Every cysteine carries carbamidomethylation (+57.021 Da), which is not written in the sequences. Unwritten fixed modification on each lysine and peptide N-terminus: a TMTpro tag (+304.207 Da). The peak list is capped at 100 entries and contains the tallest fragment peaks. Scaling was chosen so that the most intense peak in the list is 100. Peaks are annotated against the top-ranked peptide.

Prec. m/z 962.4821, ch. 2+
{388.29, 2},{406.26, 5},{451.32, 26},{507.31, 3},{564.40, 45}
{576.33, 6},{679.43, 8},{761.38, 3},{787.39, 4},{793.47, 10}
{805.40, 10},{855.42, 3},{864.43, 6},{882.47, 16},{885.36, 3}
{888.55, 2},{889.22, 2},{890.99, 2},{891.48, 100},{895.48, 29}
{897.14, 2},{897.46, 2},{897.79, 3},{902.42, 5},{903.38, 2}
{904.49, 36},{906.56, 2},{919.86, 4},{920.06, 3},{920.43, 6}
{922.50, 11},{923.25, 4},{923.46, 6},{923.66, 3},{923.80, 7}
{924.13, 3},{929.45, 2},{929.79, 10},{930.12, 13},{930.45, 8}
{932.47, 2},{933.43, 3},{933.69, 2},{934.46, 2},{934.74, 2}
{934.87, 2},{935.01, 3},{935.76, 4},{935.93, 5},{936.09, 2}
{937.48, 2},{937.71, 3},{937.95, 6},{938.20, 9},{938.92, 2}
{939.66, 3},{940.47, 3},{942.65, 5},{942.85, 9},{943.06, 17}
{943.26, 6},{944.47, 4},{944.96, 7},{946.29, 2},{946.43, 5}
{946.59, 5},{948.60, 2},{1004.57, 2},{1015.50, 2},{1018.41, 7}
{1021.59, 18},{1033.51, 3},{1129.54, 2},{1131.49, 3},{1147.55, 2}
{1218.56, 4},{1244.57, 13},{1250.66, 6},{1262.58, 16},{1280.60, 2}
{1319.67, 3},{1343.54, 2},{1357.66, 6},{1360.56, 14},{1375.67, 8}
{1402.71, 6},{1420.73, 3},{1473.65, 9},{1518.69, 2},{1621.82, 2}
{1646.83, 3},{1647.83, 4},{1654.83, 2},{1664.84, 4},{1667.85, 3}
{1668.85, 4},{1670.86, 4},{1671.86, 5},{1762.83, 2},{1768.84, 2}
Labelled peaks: 451.32 (y1+), 564.40 (y2+), 679.43 (y3+), 793.47 (y4+), 906.56 (y5+), 1021.59 (y6+), 1250.66 (y8+), 1518.69 (y10+), 406.26 (b1+), 507.31 (b2+), 903.38 (b5+), 1018.41 (b6+), 1131.49 (b7+), 1360.56 (b9+), 1473.65 (b10+), 888.55 (y5-H2O+), 1319.67 (y9-H3PO4+), 1420.73 (y10-H3PO4+), 576.33 (b3-H3PO4+), 805.40 (b5-H3PO4+), 885.36 (b5-H2O+), 920.43 (b6-H3PO4+), 1033.51 (b7-H3PO4+), 1147.55 (b8-H3PO4+), 1262.58 (b9-H3PO4+), 1343.54 (b9-NH3+), 1375.67 (b10-H3PO4+)
Call: TTS[+79.9663]NDDINDIK
Conf.: firm
Calculated monoisotopic mass: 1922.9483 Da | Mass error: +0.7 ppm | Intensity explained: 32% | Bonds covered: 9 of 10 | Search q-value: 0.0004 | Source protein: Basal complex protein BCP1 (PF3D7_1436200, Q8ILA2) | Taxon: Plasmodium falciparum | Observed mass: 1922.950 Da | Residues the ladder does not order: N4-D5

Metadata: Sampled organism(s): Plasmodium falciparum 3D7. Sample details: strain: 3D7; material: schizonts; treatment: compound 2 for 2 h then washout for 15 min; extract: phosphopeptides (SMOAC TiO2 and Fe-NTA), high pH reversed-phase fraction; tmt mix: PKG-GFP control, pkg T695A and pkg T695E lines (rapamycin treated), 3 biological x 2 technical replicates; fraction: 4. The digesting enzyme was trypsin. Instrument = Orbitrap Eclipse; fragmentation = CID.